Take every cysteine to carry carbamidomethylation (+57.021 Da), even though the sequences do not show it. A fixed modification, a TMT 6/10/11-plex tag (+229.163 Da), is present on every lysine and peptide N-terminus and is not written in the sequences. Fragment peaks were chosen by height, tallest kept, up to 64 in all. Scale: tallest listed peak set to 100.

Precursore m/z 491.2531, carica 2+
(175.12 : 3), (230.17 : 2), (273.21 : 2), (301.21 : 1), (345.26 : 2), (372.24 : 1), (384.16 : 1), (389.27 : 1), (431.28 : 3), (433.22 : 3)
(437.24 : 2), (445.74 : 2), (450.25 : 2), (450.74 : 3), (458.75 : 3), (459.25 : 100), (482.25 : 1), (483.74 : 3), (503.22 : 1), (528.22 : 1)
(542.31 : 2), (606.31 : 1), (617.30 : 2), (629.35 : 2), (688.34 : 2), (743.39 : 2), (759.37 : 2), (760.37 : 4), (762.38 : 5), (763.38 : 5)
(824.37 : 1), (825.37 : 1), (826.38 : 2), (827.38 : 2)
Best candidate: AASM(+15.99)SNR
Probability correct: 0.90
Theoretical neutral mass: 980.4912 Da
Precursor error: +0.4 ppm
Backbone bonds with an ion: 4 of 6
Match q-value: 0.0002
From protein: A-kinase anchor protein 4 (AKAP4, Q5JQC9)
Measured neutral mass: 980.492 Da
Residues the ladder does not order: S3-M4, S5-N6
Labelled peaks: 175.12 = y1+; 301.21 = b1+; 372.24 = b2+; 606.31 = b4+; 617.30 = y6-CH4SO+; 542.31 = b4-CH4SO+; 629.35 = b5-CH4SO+; 743.39 = b6-CH4SO+; 273.21 = a1+; 431.28 = a3+; 459.25 = p-CH4SO++; 482.25 = p-H2O++; 230.17 = tag ion

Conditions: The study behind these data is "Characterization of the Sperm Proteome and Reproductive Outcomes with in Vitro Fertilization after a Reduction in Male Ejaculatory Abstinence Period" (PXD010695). The biological source of the sample is Homo sapiens. Sample details: material: sperm from semen; clinical group: normal. Enzyme: trypsin. MS instrument: Orbitrap Fusion | fragmentation: HCD.